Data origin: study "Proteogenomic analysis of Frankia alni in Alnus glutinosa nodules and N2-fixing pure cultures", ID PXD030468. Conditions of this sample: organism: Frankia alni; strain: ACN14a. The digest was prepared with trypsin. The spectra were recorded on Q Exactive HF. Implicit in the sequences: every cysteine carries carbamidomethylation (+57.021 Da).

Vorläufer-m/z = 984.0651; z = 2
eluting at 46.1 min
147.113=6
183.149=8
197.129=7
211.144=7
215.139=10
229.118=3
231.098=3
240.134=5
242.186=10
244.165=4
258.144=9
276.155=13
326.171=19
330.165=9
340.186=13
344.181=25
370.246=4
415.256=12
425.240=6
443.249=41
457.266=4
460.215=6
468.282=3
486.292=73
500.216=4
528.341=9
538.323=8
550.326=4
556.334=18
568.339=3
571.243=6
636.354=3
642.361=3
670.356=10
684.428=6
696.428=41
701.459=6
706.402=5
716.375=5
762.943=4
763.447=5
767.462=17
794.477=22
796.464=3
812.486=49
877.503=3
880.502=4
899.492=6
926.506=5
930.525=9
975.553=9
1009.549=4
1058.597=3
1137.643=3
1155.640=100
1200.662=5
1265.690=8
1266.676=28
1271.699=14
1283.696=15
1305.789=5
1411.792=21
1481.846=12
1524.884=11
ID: LTEVLKQPQYAPLPIEK, 99%
PTMs: none | Explained intensity: 91% | Backbone bonds with an ion: 13 of 16 | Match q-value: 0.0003 | Order not fixed by the main ion series: L1-T2, P12-L13, P14-I15
Labelled peaks:
147.113=6 (y1)
183.149=8 (int(PL-CO))
197.129=7 (b2-H2O)
211.144=7 (int(PL))
215.139=10 (b2)
229.118=3 (int(EV))
231.098=3 (int(TE))
240.134=5 (unknown)
242.186=10 (int(LK))
244.165=4 (unknown)
258.144=9 (y2-H2O)
276.155=13 (y2)
326.171=19 (b3-H2O)
330.165=9 (int(TEV))
340.186=13 (int(PIE))
344.181=25 (b3)
370.246=4 (int(LKQ))
415.256=12 (a4)
425.240=6 (b4-H2O)
443.249=41 (b4)
457.266=4 (unknown)
460.215=6 (int(PQYA))
468.282=3 (y4-H2O)
486.292=73 (y4)
500.216=4 (unknown)
528.341=9 (a5)
538.323=8 (b5-H2O)
550.326=4 (int(PLPIE))
556.334=18 (b5)
568.339=3 (unknown)
571.243=6 (unknown)
636.354=3 (b11 2+)
642.361=3 (unknown)
670.356=10 (int(PQYAPL))
684.428=6 (b6)
696.428=41 (y6)
701.459=6 (unknown)
706.402=5 (y12 2+)
716.375=5 (unknown)
762.943=4 (y13 2+)
763.447=5 (y13 2+ isotope)
767.462=17 (y7)
794.477=22 (b7-H2O)
796.464=3 (unknown)
812.486=49 (b7)
877.503=3 (unknown)
880.502=4 (unknown)
899.492=6 (unknown)
926.506=5 (unknown)
930.525=9 (y8)
975.553=9 (precursor-NH3 2+)
1009.549=4 (unknown)
1058.597=3 (y9)
1137.643=3 (unknown)
1155.640=100 (y10)
1200.662=5 (b10)
1265.690=8 (y11-H2O)
1266.676=28 (y11-NH3)
1271.699=14 (b11)
1283.696=15 (y11)
1305.789=5 (unknown)
1411.792=21 (y12)
1481.846=12 (b13)
1524.884=11 (y13)